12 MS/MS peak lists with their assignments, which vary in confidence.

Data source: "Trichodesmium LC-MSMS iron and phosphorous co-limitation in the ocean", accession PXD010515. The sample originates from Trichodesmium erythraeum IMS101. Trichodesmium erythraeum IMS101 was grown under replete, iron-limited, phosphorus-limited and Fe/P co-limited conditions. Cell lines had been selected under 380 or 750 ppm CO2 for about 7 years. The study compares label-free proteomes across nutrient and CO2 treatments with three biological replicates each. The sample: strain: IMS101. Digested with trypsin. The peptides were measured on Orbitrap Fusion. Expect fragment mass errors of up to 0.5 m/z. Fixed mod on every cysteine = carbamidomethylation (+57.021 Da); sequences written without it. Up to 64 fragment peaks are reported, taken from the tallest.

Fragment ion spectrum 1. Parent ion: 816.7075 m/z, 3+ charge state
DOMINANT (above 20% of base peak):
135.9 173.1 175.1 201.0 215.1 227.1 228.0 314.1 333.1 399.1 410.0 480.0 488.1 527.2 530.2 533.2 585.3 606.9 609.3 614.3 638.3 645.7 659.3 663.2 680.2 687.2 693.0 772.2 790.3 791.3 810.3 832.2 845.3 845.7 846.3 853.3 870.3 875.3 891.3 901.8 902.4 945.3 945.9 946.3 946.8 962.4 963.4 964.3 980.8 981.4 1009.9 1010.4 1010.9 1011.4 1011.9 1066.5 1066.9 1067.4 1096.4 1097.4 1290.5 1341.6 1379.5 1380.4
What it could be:
1. M[+15.9949]IYNAAYLIPWDQEEDFGEK: very likely
Intensity explained: 18%
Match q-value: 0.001
Ions assigned: immonium Y = 135.9; y(3) = 333.1; b(5) = 609.3; b(6) = 680.2; y(7) = 853.3; y(8)-H2O = 963.4; y(8) = 981.4; y(9) = 1096.4; y(9)+i = 1097.4; y(11) = 1379.5; y(11)+i = 1380.4

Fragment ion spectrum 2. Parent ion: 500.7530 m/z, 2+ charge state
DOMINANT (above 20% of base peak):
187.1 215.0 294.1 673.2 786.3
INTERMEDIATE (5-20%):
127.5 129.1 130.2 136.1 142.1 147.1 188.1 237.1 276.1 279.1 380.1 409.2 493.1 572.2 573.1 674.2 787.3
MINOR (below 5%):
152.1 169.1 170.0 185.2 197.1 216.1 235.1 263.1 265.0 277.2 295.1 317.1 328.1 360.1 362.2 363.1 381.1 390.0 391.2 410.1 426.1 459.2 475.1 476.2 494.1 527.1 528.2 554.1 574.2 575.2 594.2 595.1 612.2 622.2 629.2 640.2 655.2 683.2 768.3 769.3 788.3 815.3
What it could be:
1. DVLTYDFK: near certain
Intensity explained: 69%
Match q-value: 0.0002
Ions assigned: y(1)-H2O = 129.1; immonium Y = 136.1; y(1) = 147.1; a(2) = 187.1; b(2) = 215.0; y(2)-H2O = 276.1; y(2) = 294.1; y(3)-H2O = 391.2; y(3) = 409.2; y(3)+i = 410.1; y(4)-H2O = 554.1; y(4) = 572.2; y(4)+i = 573.1; y(5) = 673.2; y(5)+i = 674.2; y(6)-H2O = 768.3; y(6) = 786.3; y(6)+i = 787.3

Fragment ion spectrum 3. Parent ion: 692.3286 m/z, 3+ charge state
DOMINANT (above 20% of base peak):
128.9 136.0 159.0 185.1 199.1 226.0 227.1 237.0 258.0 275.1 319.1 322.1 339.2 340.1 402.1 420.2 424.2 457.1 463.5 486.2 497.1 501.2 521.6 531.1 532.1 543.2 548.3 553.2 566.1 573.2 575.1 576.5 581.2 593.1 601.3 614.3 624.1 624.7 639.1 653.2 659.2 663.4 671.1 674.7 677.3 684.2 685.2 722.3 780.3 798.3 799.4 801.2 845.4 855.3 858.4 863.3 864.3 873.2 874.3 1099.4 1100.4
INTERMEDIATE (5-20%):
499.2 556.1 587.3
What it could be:
1. IAHYETTGPEIWEQTDGK: near certain
Intensity explained: 42%
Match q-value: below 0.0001
Ions assigned: immonium Y = 136.0; immonium W = 159.0; b(2) = 185.1; y(3) = 319.1; b(3) = 322.1; y(6)²⁺ = 339.2; y(4)-H2O = 402.1; y(4) = 420.2; b(9)²⁺ = 486.2; y(5) = 548.3; y(9)²⁺ = 553.2; b(5) = 614.3; y(6)-H2O = 659.2; y(6) = 677.3; y(13)-H2O²⁺ = 722.3; b(7)-H2O = 798.3; y(7)-H2O or a(8) = 845.4; y(7) = 863.3; y(7)+i = 864.3; b(8) = 873.2; b(8)+i = 874.3; b(10) = 1099.4; b(10)+i = 1100.4

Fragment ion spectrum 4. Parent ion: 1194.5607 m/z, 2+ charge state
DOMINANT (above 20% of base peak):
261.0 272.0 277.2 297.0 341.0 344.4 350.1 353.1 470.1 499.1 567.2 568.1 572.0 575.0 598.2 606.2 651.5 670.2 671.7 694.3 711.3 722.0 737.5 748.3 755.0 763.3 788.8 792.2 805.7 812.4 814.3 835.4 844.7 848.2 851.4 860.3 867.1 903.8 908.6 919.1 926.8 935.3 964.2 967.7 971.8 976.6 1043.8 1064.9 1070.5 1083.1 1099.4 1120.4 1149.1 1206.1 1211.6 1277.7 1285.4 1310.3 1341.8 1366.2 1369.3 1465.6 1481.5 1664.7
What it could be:
1. IFPSSEAGASLM[+15.9949]MDTADM[+15.9949]LAAVK: long shot
2. IFPSSEAGASLMM[+15.9949]DTADM[+15.9949]LAAVK: long shot
Ions assigned (best match): b(2) = 261.0; y(7) = 763.3; b(9) = 860.3; y(9) = 935.3

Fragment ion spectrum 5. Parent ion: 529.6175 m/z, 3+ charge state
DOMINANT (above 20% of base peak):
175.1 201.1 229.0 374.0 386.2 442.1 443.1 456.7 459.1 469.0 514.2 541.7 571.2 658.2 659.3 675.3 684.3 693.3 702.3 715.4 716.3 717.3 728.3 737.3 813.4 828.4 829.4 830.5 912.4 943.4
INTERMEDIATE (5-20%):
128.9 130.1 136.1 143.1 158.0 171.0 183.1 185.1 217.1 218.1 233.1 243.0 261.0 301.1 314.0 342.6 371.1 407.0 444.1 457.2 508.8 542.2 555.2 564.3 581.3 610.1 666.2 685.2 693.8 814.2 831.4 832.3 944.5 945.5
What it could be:
1. EMMLGIVEGLKPGGR: near certain
Intensity explained: 28%
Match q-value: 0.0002
Ions assigned: y(1)-NH3 = 158.0; y(1) = 175.1; b(2)-H2O = 243.0; b(2) = 261.0; y(7)²⁺ or y(10)³⁺ = 342.6; b(3)-H2O = 374.0; y(4) = 386.2; y(9)²⁺ = 456.7; y(5) = 514.2; y(11)²⁺ = 541.7; b(6) = 675.3; y(7) = 684.3; y(7)+i = 685.2; y(8) = 813.4; y(8)+i = 814.2; y(9) = 912.4

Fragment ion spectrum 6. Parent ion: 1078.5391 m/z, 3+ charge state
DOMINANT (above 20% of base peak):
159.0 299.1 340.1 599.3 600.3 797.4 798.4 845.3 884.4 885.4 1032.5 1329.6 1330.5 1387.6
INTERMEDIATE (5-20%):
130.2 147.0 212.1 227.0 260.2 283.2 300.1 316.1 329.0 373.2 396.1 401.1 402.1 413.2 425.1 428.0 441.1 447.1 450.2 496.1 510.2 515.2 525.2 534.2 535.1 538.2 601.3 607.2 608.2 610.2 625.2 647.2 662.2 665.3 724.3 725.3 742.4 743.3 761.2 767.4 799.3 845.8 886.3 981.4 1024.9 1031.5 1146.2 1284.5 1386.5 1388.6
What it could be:
1. VGGNITTVSQGEFLWEEGPNSFSPTPELLK: very likely
Intensity explained: 43%
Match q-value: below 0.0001
Ions assigned: y(1) = 147.0; immonium W = 159.0; y(2) = 260.2; y(3) = 373.2; a(5) = 413.2; b(5) = 441.1; b(6)-NH3 = 525.2; y(5) = 599.3; y(5)+i = 600.3; b(7)-H2O = 625.2; y(12)²⁺ = 665.3; b(8)-H2O = 724.3; b(8)-NH3 = 725.3; b(8) = 742.4; y(7) = 797.4; y(7)+i = 798.4; y(8) = 884.4; y(9) = 1031.5; y(12) = 1329.6; y(13) or b(14)-NH3 = 1386.5

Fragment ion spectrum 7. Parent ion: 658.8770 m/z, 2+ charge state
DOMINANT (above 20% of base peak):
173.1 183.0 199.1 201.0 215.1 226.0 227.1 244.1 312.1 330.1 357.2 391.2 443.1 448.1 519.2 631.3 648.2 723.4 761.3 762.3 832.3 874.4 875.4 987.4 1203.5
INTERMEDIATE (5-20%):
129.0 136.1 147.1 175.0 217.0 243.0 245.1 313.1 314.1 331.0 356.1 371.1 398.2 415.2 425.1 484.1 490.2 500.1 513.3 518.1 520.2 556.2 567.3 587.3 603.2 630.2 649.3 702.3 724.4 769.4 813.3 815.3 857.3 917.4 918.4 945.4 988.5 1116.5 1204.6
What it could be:
1. ISEILLEAGFPK: near certain
Intensity explained: 68%
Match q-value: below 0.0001
Ions assigned: y(1)-H2O = 129.0; y(1) = 147.1; a(2) = 173.1; b(2)-H2O = 183.0; b(2) = 201.0; y(2)-H2O = 226.0; y(2)-NH3 = 227.1; y(2) = 244.1; b(3)-H2O = 312.1; b(3) = 330.1; y(3) = 391.2; a(4) = 415.2; b(4)-H2O = 425.1; b(4) = 443.1; y(4) = 448.1; y(5) = 519.2; y(5)+i = 520.2; b(5) = 556.2; y(6)-H2O = 630.2; y(6) = 648.2; y(6)+i = 649.3; y(7) = 761.3; y(7)+i = 762.3; y(8) = 874.4; y(8)+i = 875.4; y(9) = 987.4; y(9)+i = 988.5; y(10) = 1116.5; y(11) = 1203.5; y(11)+i = 1204.6

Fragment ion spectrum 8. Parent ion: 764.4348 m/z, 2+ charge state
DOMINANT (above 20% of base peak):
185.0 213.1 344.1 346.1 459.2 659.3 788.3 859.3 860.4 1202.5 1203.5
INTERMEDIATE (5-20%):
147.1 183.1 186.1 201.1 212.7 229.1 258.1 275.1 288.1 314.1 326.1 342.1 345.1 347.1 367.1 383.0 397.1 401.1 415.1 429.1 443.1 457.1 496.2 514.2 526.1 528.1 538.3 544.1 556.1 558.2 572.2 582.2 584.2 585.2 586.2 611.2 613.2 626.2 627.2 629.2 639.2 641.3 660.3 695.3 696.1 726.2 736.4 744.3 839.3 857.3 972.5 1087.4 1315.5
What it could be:
1. LVIDDIAESLIAQK: near certain
Intensity explained: 55%
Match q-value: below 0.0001
Ions assigned: y(1) = 147.1; a(2) = 185.0; b(2) = 213.1; y(2) = 275.1; b(3) = 326.1; y(3) = 346.1; y(4) = 459.2; a(5) = 528.1; b(5)-H2O = 538.3; y(10)²⁺ = 544.1; b(5) = 556.1; y(5) = 572.2; a(6) or y(6)-H2O = 641.3; y(6) = 659.3; y(6)+i = 660.3; y(7) = 788.3; y(8) = 859.3; y(8)+i = 860.4; y(9) = 972.5; y(10) = 1087.4; y(11) = 1202.5; y(11)+i = 1203.5; y(12) = 1315.5

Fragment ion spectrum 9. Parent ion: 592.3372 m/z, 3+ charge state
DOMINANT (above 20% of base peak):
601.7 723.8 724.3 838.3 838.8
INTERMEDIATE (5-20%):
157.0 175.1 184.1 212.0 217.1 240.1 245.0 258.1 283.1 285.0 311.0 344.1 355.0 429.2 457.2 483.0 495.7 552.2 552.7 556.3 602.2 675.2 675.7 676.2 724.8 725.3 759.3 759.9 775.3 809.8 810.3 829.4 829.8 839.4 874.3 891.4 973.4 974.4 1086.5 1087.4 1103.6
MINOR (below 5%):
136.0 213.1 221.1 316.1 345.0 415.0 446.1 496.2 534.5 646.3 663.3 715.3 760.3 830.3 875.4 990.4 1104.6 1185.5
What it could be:
1. VGTAPFVLVVEAFNRR: near certain
Intensity explained: 42%
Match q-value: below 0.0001
Ions assigned: y(1) = 175.1; b(3)-H2O = 240.1; b(3) = 258.1; y(8)²⁺ = 495.7; y(9)²⁺ = 552.2; y(10)²⁺ = 601.7; y(5)-NH3 = 646.3; y(5) = 663.3; y(11)²⁺ = 675.2; y(12)²⁺ = 724.3; y(13)²⁺ = 759.9; y(6)-NH3 = 775.3; y(14)²⁺ = 809.8; y(15)²⁺ = 838.8; y(7)-NH3 = 874.3; y(7)-NH3+i = 875.4; y(7) = 891.4; y(8)-NH3 = 973.4; y(8)-NH3+i = 974.4; y(8) = 990.4; y(9) = 1103.6; y(9)+i = 1104.6

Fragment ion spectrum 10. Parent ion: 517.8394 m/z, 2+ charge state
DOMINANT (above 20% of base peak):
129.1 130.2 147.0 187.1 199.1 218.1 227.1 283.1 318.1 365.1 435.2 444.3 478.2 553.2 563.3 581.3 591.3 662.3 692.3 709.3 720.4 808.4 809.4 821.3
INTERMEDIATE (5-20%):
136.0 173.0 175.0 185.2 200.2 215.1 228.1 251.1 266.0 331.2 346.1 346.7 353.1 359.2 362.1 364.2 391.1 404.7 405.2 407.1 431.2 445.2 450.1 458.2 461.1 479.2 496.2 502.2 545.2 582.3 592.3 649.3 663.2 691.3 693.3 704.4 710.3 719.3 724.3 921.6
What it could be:
1. LLVQHLLAK: near certain
Intensity explained: 47%
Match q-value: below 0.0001
Ions assigned: y(1)-H2O = 129.1; y(1) = 147.0; a(2) = 199.1; y(2) = 218.1; b(2) = 227.1; y(3) = 331.2; y(7)²⁺ = 404.7; y(4) = 444.3; y(4)+i = 445.2; y(5) = 581.3; y(5)+i = 582.3; b(5) = 591.3; b(5)+i = 592.3; y(6)-NH3 = 692.3; y(6)-NH3+i = 693.3; b(6) = 704.4; y(6) = 709.3; y(6)+i = 710.3; y(7) = 808.4; y(7)+i = 809.4; y(8) = 921.6

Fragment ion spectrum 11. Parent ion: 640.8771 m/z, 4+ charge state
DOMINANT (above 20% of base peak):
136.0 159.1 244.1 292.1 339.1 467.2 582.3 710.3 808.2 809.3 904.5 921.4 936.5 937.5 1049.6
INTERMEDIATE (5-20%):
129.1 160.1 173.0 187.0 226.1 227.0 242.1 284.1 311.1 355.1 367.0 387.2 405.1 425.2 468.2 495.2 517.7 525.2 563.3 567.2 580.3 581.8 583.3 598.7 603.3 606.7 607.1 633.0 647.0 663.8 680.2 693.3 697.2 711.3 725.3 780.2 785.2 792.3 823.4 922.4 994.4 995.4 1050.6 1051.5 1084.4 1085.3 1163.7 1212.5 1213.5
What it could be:
1. SVSINHDLQIYQILLLKPGAIPK: near certain
Intensity explained: 43%
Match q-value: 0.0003
Ions assigned: immonium Y = 136.0; a(2) = 159.1; b(2) = 187.0; y(2)-H2O = 226.1; y(2) = 244.1; b(4) = 387.2; y(5)-H2O = 467.2; y(11)²⁺ = 581.8; y(6) = 582.3; y(6)+i = 583.3; y(7)-NH3 = 693.3; y(7) = 710.3; a(7) or y(19)³⁺ = 725.3; y(21)³⁺ = 792.3; y(8) = 823.4; y(16)²⁺ = 904.5; y(9) = 936.5; b(9) = 994.4; y(10) = 1049.6; y(10)+i = 1050.6

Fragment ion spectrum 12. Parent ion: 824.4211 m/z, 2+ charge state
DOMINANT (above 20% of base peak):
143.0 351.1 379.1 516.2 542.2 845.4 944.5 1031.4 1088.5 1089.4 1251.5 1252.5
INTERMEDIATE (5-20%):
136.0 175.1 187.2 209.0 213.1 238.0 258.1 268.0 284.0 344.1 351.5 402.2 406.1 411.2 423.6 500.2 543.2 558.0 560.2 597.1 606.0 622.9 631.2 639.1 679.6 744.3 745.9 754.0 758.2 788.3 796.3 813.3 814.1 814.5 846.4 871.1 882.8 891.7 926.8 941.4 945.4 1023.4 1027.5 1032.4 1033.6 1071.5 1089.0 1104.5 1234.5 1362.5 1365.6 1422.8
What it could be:
1. EPGIYGSVTLDNINR: near certain
Intensity explained: 52%
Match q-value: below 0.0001
Ions assigned: immonium Y = 136.0; y(1) = 175.1; b(2)-H2O = 209.0; b(3) = 284.0; b(4)-H2O = 379.1; y(3) = 402.2; y(7)²⁺ = 423.6; y(4) = 516.2; b(5)-H2O = 542.2; b(5)-H2O+i = 543.2; b(5) = 560.2; y(5) = 631.2; y(6) = 744.3; y(7) = 845.4; y(7)+i = 846.4; y(8) = 944.5; y(8)+i = 945.4; y(9) = 1031.4; y(9)+i = 1032.4; y(10)-NH3 = 1071.5; y(10) = 1088.5; a(11) = 1104.5; y(11)-NH3 = 1234.5; y(11) = 1251.5; y(11)+i = 1252.5